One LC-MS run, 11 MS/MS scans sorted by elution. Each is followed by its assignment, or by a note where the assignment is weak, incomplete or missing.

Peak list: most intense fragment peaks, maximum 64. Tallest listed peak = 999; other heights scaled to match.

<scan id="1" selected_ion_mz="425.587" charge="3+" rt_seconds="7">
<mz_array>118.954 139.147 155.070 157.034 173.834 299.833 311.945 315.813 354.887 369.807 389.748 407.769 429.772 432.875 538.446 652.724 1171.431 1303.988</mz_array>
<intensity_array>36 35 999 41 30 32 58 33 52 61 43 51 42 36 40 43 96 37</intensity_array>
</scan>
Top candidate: unidentified

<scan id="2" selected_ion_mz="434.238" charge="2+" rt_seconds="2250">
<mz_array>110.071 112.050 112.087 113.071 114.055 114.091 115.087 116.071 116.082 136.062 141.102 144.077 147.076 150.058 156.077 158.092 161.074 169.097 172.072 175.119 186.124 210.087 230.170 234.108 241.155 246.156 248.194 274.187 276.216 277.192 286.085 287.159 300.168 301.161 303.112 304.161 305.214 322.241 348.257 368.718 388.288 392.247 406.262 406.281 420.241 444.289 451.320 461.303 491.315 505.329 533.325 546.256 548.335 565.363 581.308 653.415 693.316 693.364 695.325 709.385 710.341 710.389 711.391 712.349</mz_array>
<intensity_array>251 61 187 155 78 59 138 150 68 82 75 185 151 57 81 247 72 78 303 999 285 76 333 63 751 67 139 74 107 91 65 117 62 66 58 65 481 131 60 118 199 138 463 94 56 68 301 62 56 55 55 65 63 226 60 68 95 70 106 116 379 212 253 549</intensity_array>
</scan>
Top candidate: unidentified

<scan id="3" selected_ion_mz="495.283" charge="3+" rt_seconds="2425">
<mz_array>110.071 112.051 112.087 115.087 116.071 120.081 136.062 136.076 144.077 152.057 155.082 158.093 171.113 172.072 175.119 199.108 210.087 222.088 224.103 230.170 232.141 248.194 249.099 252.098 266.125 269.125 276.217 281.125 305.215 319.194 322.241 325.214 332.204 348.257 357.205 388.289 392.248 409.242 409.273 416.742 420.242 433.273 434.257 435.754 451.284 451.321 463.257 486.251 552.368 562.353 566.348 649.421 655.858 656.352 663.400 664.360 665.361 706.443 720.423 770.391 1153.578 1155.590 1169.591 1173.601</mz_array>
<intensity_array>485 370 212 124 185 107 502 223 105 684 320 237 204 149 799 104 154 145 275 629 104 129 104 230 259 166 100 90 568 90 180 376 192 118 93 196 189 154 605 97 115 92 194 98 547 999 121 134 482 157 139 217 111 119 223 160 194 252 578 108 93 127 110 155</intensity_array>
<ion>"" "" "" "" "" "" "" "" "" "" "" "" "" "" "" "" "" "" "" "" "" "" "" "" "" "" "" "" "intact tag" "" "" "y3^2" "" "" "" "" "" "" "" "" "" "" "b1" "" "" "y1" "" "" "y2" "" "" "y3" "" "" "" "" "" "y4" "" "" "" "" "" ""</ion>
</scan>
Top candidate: [+304.2071]-EAAAMGPTK[+304.2071]
ID confidence: 35%

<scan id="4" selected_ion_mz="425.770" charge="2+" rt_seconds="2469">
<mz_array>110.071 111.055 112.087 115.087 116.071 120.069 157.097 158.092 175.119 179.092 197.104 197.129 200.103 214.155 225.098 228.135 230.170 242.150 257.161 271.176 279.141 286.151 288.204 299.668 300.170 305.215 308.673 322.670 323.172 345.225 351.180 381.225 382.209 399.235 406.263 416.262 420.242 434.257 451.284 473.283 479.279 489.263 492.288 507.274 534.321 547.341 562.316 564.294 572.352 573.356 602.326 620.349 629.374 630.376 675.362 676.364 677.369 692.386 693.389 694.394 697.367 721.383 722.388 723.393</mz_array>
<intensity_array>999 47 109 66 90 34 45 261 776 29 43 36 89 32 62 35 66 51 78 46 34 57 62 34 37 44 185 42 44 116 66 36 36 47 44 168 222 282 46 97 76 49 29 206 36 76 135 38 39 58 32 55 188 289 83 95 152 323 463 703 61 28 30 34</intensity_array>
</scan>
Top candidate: unassigned

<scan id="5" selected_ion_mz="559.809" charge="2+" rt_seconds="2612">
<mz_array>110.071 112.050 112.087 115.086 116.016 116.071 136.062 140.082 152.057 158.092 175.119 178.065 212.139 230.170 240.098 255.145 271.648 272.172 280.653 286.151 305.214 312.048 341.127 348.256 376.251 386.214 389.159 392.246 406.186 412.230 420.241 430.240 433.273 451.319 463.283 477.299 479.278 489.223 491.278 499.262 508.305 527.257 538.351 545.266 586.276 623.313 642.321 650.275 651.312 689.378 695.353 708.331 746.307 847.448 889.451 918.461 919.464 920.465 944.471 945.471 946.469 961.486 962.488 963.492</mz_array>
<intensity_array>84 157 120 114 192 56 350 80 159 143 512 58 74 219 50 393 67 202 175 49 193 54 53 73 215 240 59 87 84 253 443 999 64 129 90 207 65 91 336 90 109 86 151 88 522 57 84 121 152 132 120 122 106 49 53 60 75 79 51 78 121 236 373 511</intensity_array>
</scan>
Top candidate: no reliable match

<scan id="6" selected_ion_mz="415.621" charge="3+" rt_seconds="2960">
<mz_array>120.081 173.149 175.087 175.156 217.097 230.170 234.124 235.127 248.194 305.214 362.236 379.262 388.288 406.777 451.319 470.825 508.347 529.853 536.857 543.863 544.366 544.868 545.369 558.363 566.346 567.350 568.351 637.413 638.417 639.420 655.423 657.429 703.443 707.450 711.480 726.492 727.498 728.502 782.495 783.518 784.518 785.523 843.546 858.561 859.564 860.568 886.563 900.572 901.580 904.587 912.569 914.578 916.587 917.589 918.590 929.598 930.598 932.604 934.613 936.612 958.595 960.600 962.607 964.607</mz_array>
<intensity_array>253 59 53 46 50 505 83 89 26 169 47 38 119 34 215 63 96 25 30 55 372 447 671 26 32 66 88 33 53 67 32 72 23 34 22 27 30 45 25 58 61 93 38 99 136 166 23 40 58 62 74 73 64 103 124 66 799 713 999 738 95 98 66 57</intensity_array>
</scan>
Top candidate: no confident match

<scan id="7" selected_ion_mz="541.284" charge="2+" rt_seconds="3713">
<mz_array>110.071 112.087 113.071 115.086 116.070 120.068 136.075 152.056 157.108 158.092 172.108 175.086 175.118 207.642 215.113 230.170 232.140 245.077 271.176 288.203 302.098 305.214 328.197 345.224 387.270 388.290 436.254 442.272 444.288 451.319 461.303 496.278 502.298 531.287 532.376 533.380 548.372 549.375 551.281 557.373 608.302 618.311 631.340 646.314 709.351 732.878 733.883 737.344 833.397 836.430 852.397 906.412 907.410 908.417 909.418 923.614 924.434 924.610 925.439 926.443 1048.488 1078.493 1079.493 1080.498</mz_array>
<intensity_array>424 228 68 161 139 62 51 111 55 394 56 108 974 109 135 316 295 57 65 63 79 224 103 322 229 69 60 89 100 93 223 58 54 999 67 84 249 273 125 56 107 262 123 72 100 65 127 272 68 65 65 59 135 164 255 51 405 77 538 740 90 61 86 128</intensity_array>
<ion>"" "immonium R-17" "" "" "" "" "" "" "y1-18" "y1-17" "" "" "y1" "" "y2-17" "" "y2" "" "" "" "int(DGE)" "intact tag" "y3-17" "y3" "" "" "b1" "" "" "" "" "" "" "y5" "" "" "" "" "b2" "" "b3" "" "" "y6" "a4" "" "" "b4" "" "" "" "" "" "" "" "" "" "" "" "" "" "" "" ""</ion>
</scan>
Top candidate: [+304.2071]-MDGELGR
ID confidence: 90%
Explained intensity: 39%; Cleavages seen: 6 of 6; Protein match: Sharpin (SHARPIN, Q9H0F6)

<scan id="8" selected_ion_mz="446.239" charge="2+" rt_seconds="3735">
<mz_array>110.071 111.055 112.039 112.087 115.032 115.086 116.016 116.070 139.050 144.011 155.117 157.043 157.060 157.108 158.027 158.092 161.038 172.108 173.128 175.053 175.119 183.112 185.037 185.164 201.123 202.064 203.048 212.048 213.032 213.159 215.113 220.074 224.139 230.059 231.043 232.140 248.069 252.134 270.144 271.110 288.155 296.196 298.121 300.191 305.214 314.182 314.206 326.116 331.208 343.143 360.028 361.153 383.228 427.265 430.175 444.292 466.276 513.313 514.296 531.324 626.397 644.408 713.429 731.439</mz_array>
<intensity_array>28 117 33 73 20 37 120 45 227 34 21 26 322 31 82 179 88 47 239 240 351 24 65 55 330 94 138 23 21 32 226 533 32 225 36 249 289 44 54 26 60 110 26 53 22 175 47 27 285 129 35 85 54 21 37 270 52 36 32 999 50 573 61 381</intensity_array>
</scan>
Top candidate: no confident match

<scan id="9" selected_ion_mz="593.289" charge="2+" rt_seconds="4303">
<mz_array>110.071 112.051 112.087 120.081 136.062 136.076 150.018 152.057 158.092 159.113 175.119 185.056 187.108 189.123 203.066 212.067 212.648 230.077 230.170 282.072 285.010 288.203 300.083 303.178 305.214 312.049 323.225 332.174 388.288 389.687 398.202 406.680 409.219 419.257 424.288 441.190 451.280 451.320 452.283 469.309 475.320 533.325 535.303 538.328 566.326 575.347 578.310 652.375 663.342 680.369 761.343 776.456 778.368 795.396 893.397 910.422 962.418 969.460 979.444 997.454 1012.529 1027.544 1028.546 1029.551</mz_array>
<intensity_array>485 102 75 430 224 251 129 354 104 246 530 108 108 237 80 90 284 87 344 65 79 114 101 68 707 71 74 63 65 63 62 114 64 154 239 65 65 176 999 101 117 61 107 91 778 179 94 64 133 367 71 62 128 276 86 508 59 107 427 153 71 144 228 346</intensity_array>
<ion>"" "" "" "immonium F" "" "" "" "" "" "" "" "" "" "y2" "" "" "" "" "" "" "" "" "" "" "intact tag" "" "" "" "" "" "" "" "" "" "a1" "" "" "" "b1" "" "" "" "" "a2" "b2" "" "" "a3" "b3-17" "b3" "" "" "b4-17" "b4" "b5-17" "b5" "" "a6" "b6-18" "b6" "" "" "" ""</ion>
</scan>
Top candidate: [+304.2071]-FNNDDSVA
ID confidence: 85%
Explained intensity: 46%; Cleavages seen: 6 of 7; Protein match: V-type proton ATPase 116 kDa subunit a 2 (ATP6V0A2, Q9Y487)

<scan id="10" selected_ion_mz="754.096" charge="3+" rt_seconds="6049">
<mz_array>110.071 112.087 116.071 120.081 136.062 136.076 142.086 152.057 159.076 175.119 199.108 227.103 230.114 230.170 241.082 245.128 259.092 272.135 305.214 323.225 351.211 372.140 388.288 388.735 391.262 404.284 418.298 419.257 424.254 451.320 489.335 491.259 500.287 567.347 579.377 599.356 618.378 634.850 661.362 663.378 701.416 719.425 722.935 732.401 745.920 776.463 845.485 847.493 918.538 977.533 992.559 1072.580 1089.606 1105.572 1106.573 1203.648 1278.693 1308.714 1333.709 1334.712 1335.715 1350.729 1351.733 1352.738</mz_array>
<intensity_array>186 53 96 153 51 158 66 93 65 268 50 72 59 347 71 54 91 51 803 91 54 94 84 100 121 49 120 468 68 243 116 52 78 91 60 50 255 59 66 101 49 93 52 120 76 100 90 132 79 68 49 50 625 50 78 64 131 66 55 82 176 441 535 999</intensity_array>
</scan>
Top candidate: none found
Several fragments fit a peptide of similar m/z: [+304.2071]-NPFLAAVTTNR, 2+, precursor 754.43. Ions: y1 175.12, y4 491.26, y6 661.36, b3 663.38, y7 732.40, b4 776.46, y8 845.49, b6 918.54, y9 992.56, y10 1089.61

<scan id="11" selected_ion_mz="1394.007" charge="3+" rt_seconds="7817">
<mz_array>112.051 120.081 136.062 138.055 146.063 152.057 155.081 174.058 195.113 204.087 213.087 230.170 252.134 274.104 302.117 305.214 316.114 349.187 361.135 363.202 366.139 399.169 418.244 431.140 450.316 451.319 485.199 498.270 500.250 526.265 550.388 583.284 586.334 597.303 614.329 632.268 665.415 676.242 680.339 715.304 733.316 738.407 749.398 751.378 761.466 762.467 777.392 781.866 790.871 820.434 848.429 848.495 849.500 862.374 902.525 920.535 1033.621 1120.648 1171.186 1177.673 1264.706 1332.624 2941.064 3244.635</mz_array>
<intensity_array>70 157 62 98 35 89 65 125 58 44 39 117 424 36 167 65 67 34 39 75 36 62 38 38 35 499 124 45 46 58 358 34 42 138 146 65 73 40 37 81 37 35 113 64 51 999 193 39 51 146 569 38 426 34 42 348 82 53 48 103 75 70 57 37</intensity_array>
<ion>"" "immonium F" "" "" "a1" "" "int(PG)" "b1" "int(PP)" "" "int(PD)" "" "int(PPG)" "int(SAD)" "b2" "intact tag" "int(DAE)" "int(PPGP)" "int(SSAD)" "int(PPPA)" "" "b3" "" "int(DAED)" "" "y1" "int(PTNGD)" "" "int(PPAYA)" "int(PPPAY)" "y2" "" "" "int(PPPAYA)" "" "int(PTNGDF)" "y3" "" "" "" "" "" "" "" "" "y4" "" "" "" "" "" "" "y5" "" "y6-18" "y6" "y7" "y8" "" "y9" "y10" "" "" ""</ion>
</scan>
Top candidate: [+42.0106]-MQPPGPPPAYAPTNGDFTFVSSADAEDLSGSIASPDVK[+304.2071]
ID confidence: 90%
Explained intensity: 66%; Cleavages seen: 13 of 37; Protein match: Protein YIPF4 (YIPF4, Q9BSR8)

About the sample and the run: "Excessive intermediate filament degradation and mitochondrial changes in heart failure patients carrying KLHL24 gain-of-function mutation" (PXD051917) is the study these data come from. Sample origin: Homo sapiens. enzyme=trypsin. MS instrument: Orbitrap Exploris 480 | fragmentation: HCD.